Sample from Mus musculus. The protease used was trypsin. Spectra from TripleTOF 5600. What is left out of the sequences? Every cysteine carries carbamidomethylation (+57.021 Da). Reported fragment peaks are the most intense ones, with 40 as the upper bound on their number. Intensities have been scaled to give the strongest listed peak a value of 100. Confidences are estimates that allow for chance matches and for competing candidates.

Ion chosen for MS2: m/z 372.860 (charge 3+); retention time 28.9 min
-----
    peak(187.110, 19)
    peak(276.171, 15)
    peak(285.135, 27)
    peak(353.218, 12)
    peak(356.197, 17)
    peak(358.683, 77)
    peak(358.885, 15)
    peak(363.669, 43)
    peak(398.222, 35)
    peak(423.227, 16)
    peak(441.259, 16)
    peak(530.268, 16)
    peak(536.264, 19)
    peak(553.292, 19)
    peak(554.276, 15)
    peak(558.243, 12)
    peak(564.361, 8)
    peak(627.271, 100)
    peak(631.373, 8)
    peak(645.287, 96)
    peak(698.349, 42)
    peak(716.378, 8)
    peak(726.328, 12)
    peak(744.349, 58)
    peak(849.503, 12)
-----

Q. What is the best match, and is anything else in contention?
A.
1) FHLCSVPTR 99%

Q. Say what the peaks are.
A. y2 at 276.171, y3++ at 187.110, b2 at 285.135, b3 at 398.222, b4 at 558.243, b5 at 645.287, b6 at 744.349, y3-NH3 at 356.197, b5-H2O at 627.271, b6-H2O at 726.328, b6-H2O++ at 363.669

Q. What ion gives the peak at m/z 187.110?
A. m/z 187.110, ion y3++, the last 3 residues (PTR), charge 2+.

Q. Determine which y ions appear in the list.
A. y2 and y3.

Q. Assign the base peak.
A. That's b5-H2O at m/z 627.271, in other words the first 5 residues (FHLCS), charge 1+ after loss of water.